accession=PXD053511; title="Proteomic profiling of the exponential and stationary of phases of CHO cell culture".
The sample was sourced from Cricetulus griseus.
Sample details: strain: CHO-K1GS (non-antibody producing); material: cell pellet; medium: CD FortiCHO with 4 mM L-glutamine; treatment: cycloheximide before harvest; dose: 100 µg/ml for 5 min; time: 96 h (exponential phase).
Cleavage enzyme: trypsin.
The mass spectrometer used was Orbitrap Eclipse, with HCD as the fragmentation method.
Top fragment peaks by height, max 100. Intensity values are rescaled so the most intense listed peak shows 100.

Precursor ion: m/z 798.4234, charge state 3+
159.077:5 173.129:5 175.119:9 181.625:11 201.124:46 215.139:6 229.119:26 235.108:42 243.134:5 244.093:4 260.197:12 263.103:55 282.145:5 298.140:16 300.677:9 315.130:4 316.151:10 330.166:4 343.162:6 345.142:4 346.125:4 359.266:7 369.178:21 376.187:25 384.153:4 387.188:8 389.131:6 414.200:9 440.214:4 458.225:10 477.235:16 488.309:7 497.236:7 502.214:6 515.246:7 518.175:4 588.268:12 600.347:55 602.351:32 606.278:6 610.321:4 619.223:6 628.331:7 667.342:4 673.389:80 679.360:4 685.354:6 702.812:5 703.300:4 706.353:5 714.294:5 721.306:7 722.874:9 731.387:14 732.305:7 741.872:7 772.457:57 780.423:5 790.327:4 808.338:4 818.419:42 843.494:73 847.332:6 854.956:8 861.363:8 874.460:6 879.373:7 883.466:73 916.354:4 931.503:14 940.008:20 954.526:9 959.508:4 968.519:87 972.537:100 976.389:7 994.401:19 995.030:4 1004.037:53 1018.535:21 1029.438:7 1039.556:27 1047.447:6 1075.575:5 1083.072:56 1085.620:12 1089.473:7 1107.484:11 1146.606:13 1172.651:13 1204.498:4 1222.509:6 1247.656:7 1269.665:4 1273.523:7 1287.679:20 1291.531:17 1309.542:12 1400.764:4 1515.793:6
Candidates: unidentified
Precursor neutral mass: 2392.248 Da